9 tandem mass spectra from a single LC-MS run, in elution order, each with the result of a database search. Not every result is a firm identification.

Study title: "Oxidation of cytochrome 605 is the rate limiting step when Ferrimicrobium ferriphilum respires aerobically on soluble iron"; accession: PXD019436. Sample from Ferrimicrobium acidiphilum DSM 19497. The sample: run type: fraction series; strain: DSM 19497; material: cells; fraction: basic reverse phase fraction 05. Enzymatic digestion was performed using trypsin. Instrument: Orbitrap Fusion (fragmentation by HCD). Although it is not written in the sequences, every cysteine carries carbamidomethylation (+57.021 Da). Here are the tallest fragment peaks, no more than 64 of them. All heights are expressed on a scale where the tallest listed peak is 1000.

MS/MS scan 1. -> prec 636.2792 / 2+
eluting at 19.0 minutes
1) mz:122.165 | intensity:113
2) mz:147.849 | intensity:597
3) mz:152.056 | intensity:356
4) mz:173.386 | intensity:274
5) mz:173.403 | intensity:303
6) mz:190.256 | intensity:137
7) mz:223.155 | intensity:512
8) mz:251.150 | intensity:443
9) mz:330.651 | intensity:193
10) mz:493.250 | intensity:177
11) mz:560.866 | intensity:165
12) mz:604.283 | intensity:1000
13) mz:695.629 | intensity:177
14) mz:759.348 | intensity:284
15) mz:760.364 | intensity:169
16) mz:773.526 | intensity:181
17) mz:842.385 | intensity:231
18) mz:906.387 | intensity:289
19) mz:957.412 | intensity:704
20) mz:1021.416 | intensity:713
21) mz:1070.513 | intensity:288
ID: HIDM[+15.9949]PCTPER
Estimated confidence: 90%
Not ruled out: none in contention
Annotation:
1) mz:122.165 | intensity:113 | annotation:?
2) mz:147.849 | intensity:597 | annotation:?
3) mz:152.056 | intensity:356 | annotation:?
4) mz:173.386 | intensity:274 | annotation:?
5) mz:173.403 | intensity:303 | annotation:?
6) mz:190.256 | intensity:137 | annotation:?
7) mz:223.155 | intensity:512 | annotation:a2
8) mz:251.150 | intensity:443 | annotation:b2
9) mz:330.651 | intensity:193 | annotation:?
10) mz:493.250 | intensity:177 | annotation:?
11) mz:560.866 | intensity:165 | annotation:?
12) mz:604.283 | intensity:1000 | annotation:precursor-CH4SO++
13) mz:695.629 | intensity:177 | annotation:?
14) mz:759.348 | intensity:284 | annotation:y6
15) mz:760.364 | intensity:169 | annotation:?
16) mz:773.526 | intensity:181 | annotation:?
17) mz:842.385 | intensity:231 | annotation:y7-CH4SO
18) mz:906.387 | intensity:289 | annotation:y7
19) mz:957.412 | intensity:704 | annotation:y8-CH4SO
20) mz:1021.416 | intensity:713 | annotation:y8
21) mz:1070.513 | intensity:288 | annotation:?

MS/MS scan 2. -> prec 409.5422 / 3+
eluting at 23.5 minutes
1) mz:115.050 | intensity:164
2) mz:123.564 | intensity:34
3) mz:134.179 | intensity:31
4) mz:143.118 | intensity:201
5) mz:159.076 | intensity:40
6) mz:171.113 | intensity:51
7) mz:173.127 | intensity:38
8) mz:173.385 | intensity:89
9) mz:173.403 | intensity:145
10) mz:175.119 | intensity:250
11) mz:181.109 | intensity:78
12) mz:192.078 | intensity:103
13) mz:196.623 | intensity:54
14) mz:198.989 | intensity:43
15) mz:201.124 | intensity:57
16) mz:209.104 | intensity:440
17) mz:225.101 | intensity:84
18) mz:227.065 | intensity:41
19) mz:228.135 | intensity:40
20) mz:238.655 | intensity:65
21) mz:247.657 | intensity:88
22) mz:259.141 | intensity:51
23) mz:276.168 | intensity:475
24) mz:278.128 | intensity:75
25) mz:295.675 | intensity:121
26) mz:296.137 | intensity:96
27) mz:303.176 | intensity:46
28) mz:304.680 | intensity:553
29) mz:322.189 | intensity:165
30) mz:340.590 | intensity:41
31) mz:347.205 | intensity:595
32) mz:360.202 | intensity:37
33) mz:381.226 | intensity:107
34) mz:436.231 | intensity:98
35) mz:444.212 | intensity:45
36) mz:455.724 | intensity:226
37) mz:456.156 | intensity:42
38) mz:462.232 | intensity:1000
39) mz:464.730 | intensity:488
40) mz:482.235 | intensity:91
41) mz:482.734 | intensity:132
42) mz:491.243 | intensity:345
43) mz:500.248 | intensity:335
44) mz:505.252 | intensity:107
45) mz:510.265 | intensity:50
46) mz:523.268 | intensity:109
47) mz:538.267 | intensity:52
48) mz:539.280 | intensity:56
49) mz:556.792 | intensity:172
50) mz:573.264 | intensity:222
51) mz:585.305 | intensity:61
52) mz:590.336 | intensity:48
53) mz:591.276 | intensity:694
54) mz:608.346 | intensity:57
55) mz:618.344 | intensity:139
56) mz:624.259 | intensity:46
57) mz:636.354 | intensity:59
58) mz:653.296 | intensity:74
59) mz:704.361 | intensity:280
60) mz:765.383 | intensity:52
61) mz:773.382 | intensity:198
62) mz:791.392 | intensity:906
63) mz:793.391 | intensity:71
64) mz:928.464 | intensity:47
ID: GGLAHSIEDATR
Estimated confidence: 99%
Not ruled out: none in contention
Annotation:
1) mz:115.050 | intensity:164 | annotation:b2
2) mz:123.564 | intensity:34 | annotation:?
3) mz:134.179 | intensity:31 | annotation:?
4) mz:143.118 | intensity:201 | annotation:internal GL-CO
5) mz:159.076 | intensity:40 | annotation:?
6) mz:171.113 | intensity:51 | annotation:internal GL
7) mz:173.127 | intensity:38 | annotation:internal SI-CO
8) mz:173.385 | intensity:89 | annotation:?
9) mz:173.403 | intensity:145 | annotation:?
10) mz:175.119 | intensity:250 | annotation:y1
11) mz:181.109 | intensity:78 | annotation:internal AH-CO
12) mz:192.078 | intensity:103 | annotation:?
13) mz:196.623 | intensity:54 | annotation:?
14) mz:198.989 | intensity:43 | annotation:?
15) mz:201.124 | intensity:57 | annotation:internal SI
16) mz:209.104 | intensity:440 | annotation:internal AH
17) mz:225.101 | intensity:84 | annotation:internal HS
18) mz:227.065 | intensity:41 | annotation:?
19) mz:228.135 | intensity:40 | annotation:b3
20) mz:238.655 | intensity:65 | annotation:?
21) mz:247.657 | intensity:88 | annotation:?
22) mz:259.141 | intensity:51 | annotation:y2-NH3
23) mz:276.168 | intensity:475 | annotation:y2
24) mz:278.128 | intensity:75 | annotation:?
25) mz:295.675 | intensity:121 | annotation:?
26) mz:296.137 | intensity:96 | annotation:y5++
27) mz:303.176 | intensity:46 | annotation:?
28) mz:304.680 | intensity:553 | annotation:?
29) mz:322.189 | intensity:165 | annotation:internal LAH
30) mz:340.590 | intensity:41 | annotation:?
31) mz:347.205 | intensity:595 | annotation:y3
32) mz:360.202 | intensity:37 | annotation:?
33) mz:381.226 | intensity:107 | annotation:?
34) mz:436.231 | intensity:98 | annotation:b5
35) mz:444.212 | intensity:45 | annotation:?
36) mz:455.724 | intensity:226 | annotation:y8-H2O++
37) mz:456.156 | intensity:42 | annotation:?
38) mz:462.232 | intensity:1000 | annotation:y4
39) mz:464.730 | intensity:488 | annotation:y8++
40) mz:482.235 | intensity:91 | annotation:?
41) mz:482.734 | intensity:132 | annotation:?
42) mz:491.243 | intensity:345 | annotation:y9-H2O++
43) mz:500.248 | intensity:335 | annotation:y9++
44) mz:505.252 | intensity:107 | annotation:b6-H2O
45) mz:510.265 | intensity:50 | annotation:?
46) mz:523.268 | intensity:109 | annotation:b6
47) mz:538.267 | intensity:52 | annotation:?
48) mz:539.280 | intensity:56 | annotation:?
49) mz:556.792 | intensity:172 | annotation:y10++
50) mz:573.264 | intensity:222 | annotation:y5-H2O
51) mz:585.305 | intensity:61 | annotation:y11++
52) mz:590.336 | intensity:48 | annotation:?
53) mz:591.276 | intensity:694 | annotation:y5
54) mz:608.346 | intensity:57 | annotation:?
55) mz:618.344 | intensity:139 | annotation:b7-H2O
56) mz:624.259 | intensity:46 | annotation:?
57) mz:636.354 | intensity:59 | annotation:b7
58) mz:653.296 | intensity:74 | annotation:?
59) mz:704.361 | intensity:280 | annotation:y6
60) mz:765.383 | intensity:52 | annotation:b8
61) mz:773.382 | intensity:198 | annotation:y7-H2O
62) mz:791.392 | intensity:906 | annotation:y7
63) mz:793.391 | intensity:71 | annotation:?
64) mz:928.464 | intensity:47 | annotation:y8

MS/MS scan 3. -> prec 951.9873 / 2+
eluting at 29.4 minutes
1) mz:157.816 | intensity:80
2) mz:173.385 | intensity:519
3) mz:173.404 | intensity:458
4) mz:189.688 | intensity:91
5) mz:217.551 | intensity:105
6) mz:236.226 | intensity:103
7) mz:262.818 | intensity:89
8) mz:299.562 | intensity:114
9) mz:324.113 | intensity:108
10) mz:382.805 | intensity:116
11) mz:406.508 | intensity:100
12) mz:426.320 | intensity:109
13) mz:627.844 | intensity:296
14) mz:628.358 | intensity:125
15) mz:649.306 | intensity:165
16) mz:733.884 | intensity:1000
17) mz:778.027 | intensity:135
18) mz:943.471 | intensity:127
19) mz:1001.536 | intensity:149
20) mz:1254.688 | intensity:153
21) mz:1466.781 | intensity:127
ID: HALDPDAPIIRDDLEGR
Estimated confidence: 60%
Not ruled out: something else, probability 40%
Annotation:
1) mz:157.816 | intensity:80 | annotation:?
2) mz:173.385 | intensity:519 | annotation:?
3) mz:173.404 | intensity:458 | annotation:?
4) mz:189.688 | intensity:91 | annotation:?
5) mz:217.551 | intensity:105 | annotation:?
6) mz:236.226 | intensity:103 | annotation:?
7) mz:262.818 | intensity:89 | annotation:?
8) mz:299.562 | intensity:114 | annotation:?
9) mz:324.113 | intensity:108 | annotation:?
10) mz:382.805 | intensity:116 | annotation:?
11) mz:406.508 | intensity:100 | annotation:?
12) mz:426.320 | intensity:109 | annotation:?
13) mz:627.844 | intensity:296 | annotation:y11++
14) mz:628.358 | intensity:125 | annotation:?
15) mz:649.306 | intensity:165 | annotation:b6
16) mz:733.884 | intensity:1000 | annotation:y13++
17) mz:778.027 | intensity:135 | annotation:?
18) mz:943.471 | intensity:127 | annotation:precursor-NH3++
19) mz:1001.536 | intensity:149 | annotation:?
20) mz:1254.688 | intensity:153 | annotation:y11
21) mz:1466.781 | intensity:127 | annotation:y13

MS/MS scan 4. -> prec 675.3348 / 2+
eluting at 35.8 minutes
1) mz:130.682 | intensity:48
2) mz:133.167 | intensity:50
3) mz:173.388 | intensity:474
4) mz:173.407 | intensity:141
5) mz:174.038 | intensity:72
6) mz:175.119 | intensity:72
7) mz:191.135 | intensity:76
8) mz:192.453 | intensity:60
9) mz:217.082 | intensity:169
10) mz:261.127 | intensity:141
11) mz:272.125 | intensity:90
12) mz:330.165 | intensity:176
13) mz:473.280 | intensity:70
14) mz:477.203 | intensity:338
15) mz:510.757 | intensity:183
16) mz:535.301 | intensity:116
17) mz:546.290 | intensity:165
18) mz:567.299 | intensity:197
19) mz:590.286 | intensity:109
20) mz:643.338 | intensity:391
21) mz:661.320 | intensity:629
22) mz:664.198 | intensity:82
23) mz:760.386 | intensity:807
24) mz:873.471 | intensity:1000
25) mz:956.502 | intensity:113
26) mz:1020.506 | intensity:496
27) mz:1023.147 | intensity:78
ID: TDLM[+15.9949]LVDELER
Estimated confidence: 99%
Not ruled out: none in contention
Annotation:
1) mz:130.682 | intensity:48 | annotation:?
2) mz:133.167 | intensity:50 | annotation:?
3) mz:173.388 | intensity:474 | annotation:?
4) mz:173.407 | intensity:141 | annotation:?
5) mz:174.038 | intensity:72 | annotation:?
6) mz:175.119 | intensity:72 | annotation:y1
7) mz:191.135 | intensity:76 | annotation:?
8) mz:192.453 | intensity:60 | annotation:?
9) mz:217.082 | intensity:169 | annotation:b2
10) mz:261.127 | intensity:141 | annotation:internal LM[+15.9949]
11) mz:272.125 | intensity:90 | annotation:?
12) mz:330.165 | intensity:176 | annotation:b3
13) mz:473.280 | intensity:70 | annotation:internal LM[+15.9949]LV
14) mz:477.203 | intensity:338 | annotation:b4
15) mz:510.757 | intensity:183 | annotation:y8++
16) mz:535.301 | intensity:116 | annotation:y9-CH4SO++
17) mz:546.290 | intensity:165 | annotation:y4
18) mz:567.299 | intensity:197 | annotation:y9++
19) mz:590.286 | intensity:109 | annotation:b5
20) mz:643.338 | intensity:391 | annotation:precursor-CH4SO++
21) mz:661.320 | intensity:629 | annotation:y5
22) mz:664.198 | intensity:82 | annotation:?
23) mz:760.386 | intensity:807 | annotation:y6
24) mz:873.471 | intensity:1000 | annotation:y7
25) mz:956.502 | intensity:113 | annotation:y8-CH4SO
26) mz:1020.506 | intensity:496 | annotation:y8
27) mz:1023.147 | intensity:78 | annotation:?

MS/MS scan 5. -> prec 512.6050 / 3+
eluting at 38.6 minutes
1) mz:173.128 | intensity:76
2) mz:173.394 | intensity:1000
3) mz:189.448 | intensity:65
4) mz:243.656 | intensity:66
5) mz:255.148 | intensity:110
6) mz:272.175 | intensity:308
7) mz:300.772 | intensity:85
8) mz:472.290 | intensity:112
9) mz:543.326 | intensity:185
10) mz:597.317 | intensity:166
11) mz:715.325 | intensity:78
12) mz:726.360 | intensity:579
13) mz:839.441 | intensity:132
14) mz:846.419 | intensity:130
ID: HPYTFSLFASIPR
Estimated confidence: 90%
Not ruled out: none in contention
Annotation:
1) mz:173.128 | intensity:76 | annotation:?
2) mz:173.394 | intensity:1000 | annotation:?
3) mz:189.448 | intensity:65 | annotation:?
4) mz:243.656 | intensity:66 | annotation:?
5) mz:255.148 | intensity:110 | annotation:y2-NH3
6) mz:272.175 | intensity:308 | annotation:y2
7) mz:300.772 | intensity:85 | annotation:?
8) mz:472.290 | intensity:112 | annotation:y4
9) mz:543.326 | intensity:185 | annotation:y5
10) mz:597.317 | intensity:166 | annotation:?
11) mz:715.325 | intensity:78 | annotation:b6-H2O
12) mz:726.360 | intensity:579 | annotation:?
13) mz:839.441 | intensity:132 | annotation:?
14) mz:846.419 | intensity:130 | annotation:b7

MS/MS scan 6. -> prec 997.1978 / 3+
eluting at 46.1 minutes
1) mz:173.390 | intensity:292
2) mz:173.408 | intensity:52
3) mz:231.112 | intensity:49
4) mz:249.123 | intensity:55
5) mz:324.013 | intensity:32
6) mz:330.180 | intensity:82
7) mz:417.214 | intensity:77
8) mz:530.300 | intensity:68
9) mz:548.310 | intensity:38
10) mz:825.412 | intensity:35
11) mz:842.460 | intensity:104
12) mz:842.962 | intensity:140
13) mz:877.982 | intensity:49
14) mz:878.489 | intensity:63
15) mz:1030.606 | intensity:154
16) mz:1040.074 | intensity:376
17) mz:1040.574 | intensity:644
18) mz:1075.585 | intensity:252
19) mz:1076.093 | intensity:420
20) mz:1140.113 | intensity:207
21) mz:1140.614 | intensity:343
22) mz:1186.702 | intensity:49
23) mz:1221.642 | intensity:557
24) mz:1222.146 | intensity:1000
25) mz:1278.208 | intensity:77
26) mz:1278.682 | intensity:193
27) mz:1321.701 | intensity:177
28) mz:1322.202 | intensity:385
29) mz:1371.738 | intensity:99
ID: FTVSIYEAPNLAPERDGVPISAILFGGR
Estimated confidence: 90%
Not ruled out: none in contention
Annotation:
1) mz:173.390 | intensity:292 | annotation:?
2) mz:173.408 | intensity:52 | annotation:?
3) mz:231.112 | intensity:49 | annotation:b2-H2O
4) mz:249.123 | intensity:55 | annotation:b2
5) mz:324.013 | intensity:32 | annotation:?
6) mz:330.180 | intensity:82 | annotation:b3-H2O
7) mz:417.214 | intensity:77 | annotation:b4-H2O
8) mz:530.300 | intensity:68 | annotation:b5-H2O
9) mz:548.310 | intensity:38 | annotation:b5
10) mz:825.412 | intensity:35 | annotation:?
11) mz:842.460 | intensity:104 | annotation:y16++
12) mz:842.962 | intensity:140 | annotation:y16++ iso1
13) mz:877.982 | intensity:49 | annotation:y17++
14) mz:878.489 | intensity:63 | annotation:y17++ iso1
15) mz:1030.606 | intensity:154 | annotation:y10
16) mz:1040.074 | intensity:376 | annotation:y20++
17) mz:1040.574 | intensity:644 | annotation:y20++ iso1
18) mz:1075.585 | intensity:252 | annotation:y21++
19) mz:1076.093 | intensity:420 | annotation:y21++ iso1
20) mz:1140.113 | intensity:207 | annotation:y22++
21) mz:1140.614 | intensity:343 | annotation:y22++ iso1
22) mz:1186.702 | intensity:49 | annotation:y12
23) mz:1221.642 | intensity:557 | annotation:y23++
24) mz:1222.146 | intensity:1000 | annotation:y23++ iso1
25) mz:1278.208 | intensity:77 | annotation:?
26) mz:1278.682 | intensity:193 | annotation:?
27) mz:1321.701 | intensity:177 | annotation:y25++
28) mz:1322.202 | intensity:385 | annotation:y25++ iso1
29) mz:1371.738 | intensity:99 | annotation:?

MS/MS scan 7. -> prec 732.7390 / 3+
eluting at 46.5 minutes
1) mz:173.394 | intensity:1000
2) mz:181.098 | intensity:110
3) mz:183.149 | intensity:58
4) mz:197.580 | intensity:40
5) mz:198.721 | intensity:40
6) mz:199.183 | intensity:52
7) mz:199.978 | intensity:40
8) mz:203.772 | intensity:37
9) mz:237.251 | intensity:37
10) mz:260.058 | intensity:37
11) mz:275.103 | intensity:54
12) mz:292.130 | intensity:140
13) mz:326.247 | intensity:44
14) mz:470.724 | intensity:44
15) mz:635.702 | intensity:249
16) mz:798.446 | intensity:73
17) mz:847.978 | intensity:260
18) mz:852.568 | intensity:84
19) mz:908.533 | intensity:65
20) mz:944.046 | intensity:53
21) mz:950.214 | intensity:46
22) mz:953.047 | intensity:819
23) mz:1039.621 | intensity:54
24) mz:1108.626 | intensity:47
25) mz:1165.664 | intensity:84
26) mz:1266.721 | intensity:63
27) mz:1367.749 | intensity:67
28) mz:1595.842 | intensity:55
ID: YQPIVDLTTGSIAHLEALVR
Estimated confidence: 90%
Not ruled out: none in contention
Annotation:
1) mz:173.394 | intensity:1000 | annotation:?
2) mz:181.098 | intensity:110 | annotation:?
3) mz:183.149 | intensity:58 | annotation:?
4) mz:197.580 | intensity:40 | annotation:?
5) mz:198.721 | intensity:40 | annotation:?
6) mz:199.183 | intensity:52 | annotation:?
7) mz:199.978 | intensity:40 | annotation:?
8) mz:203.772 | intensity:37 | annotation:?
9) mz:237.251 | intensity:37 | annotation:?
10) mz:260.058 | intensity:37 | annotation:?
11) mz:275.103 | intensity:54 | annotation:b2-NH3
12) mz:292.130 | intensity:140 | annotation:b2
13) mz:326.247 | intensity:44 | annotation:?
14) mz:470.724 | intensity:44 | annotation:?
15) mz:635.702 | intensity:249 | annotation:y18+++
16) mz:798.446 | intensity:73 | annotation:y15++
17) mz:847.978 | intensity:260 | annotation:y16++
18) mz:852.568 | intensity:84 | annotation:?
19) mz:908.533 | intensity:65 | annotation:y8
20) mz:944.046 | intensity:53 | annotation:y18-H2O++
21) mz:950.214 | intensity:46 | annotation:?
22) mz:953.047 | intensity:819 | annotation:y18++
23) mz:1039.621 | intensity:54 | annotation:?
24) mz:1108.626 | intensity:47 | annotation:?
25) mz:1165.664 | intensity:84 | annotation:y11
26) mz:1266.721 | intensity:63 | annotation:y12
27) mz:1367.749 | intensity:67 | annotation:?
28) mz:1595.842 | intensity:55 | annotation:?

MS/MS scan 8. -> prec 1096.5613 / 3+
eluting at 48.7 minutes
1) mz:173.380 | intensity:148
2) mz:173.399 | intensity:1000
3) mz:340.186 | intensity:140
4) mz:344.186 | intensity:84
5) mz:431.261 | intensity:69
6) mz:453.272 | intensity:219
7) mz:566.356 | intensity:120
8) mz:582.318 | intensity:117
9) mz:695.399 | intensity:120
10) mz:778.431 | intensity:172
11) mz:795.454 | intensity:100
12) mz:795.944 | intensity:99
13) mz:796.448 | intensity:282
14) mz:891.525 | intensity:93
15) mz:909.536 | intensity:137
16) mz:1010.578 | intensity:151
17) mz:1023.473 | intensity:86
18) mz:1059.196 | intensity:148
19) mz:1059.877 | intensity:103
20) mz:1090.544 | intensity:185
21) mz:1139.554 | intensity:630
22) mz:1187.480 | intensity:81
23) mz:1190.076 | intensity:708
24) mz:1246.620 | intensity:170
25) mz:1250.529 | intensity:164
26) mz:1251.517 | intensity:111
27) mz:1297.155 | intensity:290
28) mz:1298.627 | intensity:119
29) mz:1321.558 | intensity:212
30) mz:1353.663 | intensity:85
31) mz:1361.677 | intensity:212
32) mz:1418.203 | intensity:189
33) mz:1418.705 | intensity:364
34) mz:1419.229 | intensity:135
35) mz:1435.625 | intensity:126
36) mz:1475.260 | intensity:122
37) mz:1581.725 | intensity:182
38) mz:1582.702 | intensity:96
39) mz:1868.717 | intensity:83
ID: IPEILETITPSLAGTAVFIAGSDHFVSDCAR
Estimated confidence: 90%
Not ruled out: none in contention
Annotation:
1) mz:173.380 | intensity:148 | annotation:?
2) mz:173.399 | intensity:1000 | annotation:?
3) mz:340.186 | intensity:140 | annotation:b3
4) mz:344.186 | intensity:84 | annotation:internal LET
5) mz:431.261 | intensity:69 | annotation:?
6) mz:453.272 | intensity:219 | annotation:b4
7) mz:566.356 | intensity:120 | annotation:b5
8) mz:582.318 | intensity:117 | annotation:internal PEILE
9) mz:695.399 | intensity:120 | annotation:b6
10) mz:778.431 | intensity:172 | annotation:b7-H2O
11) mz:795.454 | intensity:100 | annotation:?
12) mz:795.944 | intensity:99 | annotation:?
13) mz:796.448 | intensity:282 | annotation:b7
14) mz:891.525 | intensity:93 | annotation:b8-H2O
15) mz:909.536 | intensity:137 | annotation:b8
16) mz:1010.578 | intensity:151 | annotation:b9
17) mz:1023.473 | intensity:86 | annotation:?
18) mz:1059.196 | intensity:148 | annotation:?
19) mz:1059.877 | intensity:103 | annotation:?
20) mz:1090.544 | intensity:185 | annotation:precursor-H2O+++
21) mz:1139.554 | intensity:630 | annotation:y22++
22) mz:1187.480 | intensity:81 | annotation:?
23) mz:1190.076 | intensity:708 | annotation:y23++
24) mz:1246.620 | intensity:170 | annotation:y24++
25) mz:1250.529 | intensity:164 | annotation:y11
26) mz:1251.517 | intensity:111 | annotation:?
27) mz:1297.155 | intensity:290 | annotation:y25++
28) mz:1298.627 | intensity:119 | annotation:?
29) mz:1321.558 | intensity:212 | annotation:y12
30) mz:1353.663 | intensity:85 | annotation:?
31) mz:1361.677 | intensity:212 | annotation:y26++
32) mz:1418.203 | intensity:189 | annotation:y27++
33) mz:1418.705 | intensity:364 | annotation:y27++ iso1
34) mz:1419.229 | intensity:135 | annotation:?
35) mz:1435.625 | intensity:126 | annotation:?
36) mz:1475.260 | intensity:122 | annotation:?
37) mz:1581.725 | intensity:182 | annotation:y14
38) mz:1582.702 | intensity:96 | annotation:?
39) mz:1868.717 | intensity:83 | annotation:?

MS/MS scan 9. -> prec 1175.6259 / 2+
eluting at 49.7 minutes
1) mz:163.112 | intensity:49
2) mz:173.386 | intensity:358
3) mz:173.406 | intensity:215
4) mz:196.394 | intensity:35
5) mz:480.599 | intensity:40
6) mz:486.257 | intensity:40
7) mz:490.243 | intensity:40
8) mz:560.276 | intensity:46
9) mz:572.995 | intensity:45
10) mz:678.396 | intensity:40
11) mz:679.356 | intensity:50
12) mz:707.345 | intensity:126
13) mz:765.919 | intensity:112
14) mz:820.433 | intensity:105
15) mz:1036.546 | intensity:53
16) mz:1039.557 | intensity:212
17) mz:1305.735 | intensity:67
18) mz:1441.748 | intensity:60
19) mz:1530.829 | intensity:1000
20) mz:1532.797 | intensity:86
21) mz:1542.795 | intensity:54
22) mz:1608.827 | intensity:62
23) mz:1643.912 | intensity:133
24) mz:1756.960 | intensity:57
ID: FMTDVLLPQGLVTAADLNLYR
Estimated confidence: 90%
Not ruled out: none in contention
Annotation:
1) mz:163.112 | intensity:49 | annotation:?
2) mz:173.386 | intensity:358 | annotation:?
3) mz:173.406 | intensity:215 | annotation:?
4) mz:196.394 | intensity:35 | annotation:?
5) mz:480.599 | intensity:40 | annotation:?
6) mz:486.257 | intensity:40 | annotation:?
7) mz:490.243 | intensity:40 | annotation:?
8) mz:560.276 | intensity:46 | annotation:?
9) mz:572.995 | intensity:45 | annotation:?
10) mz:678.396 | intensity:40 | annotation:y5
11) mz:679.356 | intensity:50 | annotation:?
12) mz:707.345 | intensity:126 | annotation:b6
13) mz:765.919 | intensity:112 | annotation:y14++
14) mz:820.433 | intensity:105 | annotation:b7
15) mz:1036.546 | intensity:53 | annotation:y9
16) mz:1039.557 | intensity:212 | annotation:?
17) mz:1305.735 | intensity:67 | annotation:?
18) mz:1441.748 | intensity:60 | annotation:?
19) mz:1530.829 | intensity:1000 | annotation:y14
20) mz:1532.797 | intensity:86 | annotation:?
21) mz:1542.795 | intensity:54 | annotation:?
22) mz:1608.827 | intensity:62 | annotation:?
23) mz:1643.912 | intensity:133 | annotation:y15
24) mz:1756.960 | intensity:57 | annotation:?